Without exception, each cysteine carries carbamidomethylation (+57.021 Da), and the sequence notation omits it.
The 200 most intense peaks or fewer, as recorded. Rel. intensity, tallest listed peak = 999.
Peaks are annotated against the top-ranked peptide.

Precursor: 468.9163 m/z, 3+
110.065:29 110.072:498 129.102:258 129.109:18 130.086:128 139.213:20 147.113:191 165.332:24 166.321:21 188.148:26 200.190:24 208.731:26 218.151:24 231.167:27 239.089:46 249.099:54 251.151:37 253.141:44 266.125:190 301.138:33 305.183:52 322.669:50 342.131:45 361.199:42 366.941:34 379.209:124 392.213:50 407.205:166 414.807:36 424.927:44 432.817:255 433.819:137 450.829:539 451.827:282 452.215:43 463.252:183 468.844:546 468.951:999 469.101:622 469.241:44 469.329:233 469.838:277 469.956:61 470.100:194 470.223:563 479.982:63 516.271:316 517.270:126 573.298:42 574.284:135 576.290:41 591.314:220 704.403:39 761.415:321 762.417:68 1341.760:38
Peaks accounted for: 110.072 H immonium, 129.102 y1-H2O, 130.086 y1-NH3, 147.113 y1, 218.151 y2, 249.099 b2-NH3, 251.151 int. IH, 266.125 b2, 305.183 y3, 322.669 b5++, 361.199 b3-H2O, 379.209 b3, 392.213 y4, 463.252 y5, 516.271 b4, 517.270 b4 iso1, 573.298 y6-H2O, 574.284 y6-NH3, 591.314 y6, 704.403 y7, 761.415 y8, 762.417 y8 iso1
Putative peptide: HQIHQGLQASSAK
ID confidence: 99%
PTMs: none; Mass error: +0.1 ppm; Explained intensity: 36%; Backbone bonds with an ion: 11 of 12; Protein's organism: Homo sapiens; Precursor neutral mass: 1403.727 Da

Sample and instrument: The sample was taken from Homo sapiens. Fragment ions were generated by HCD.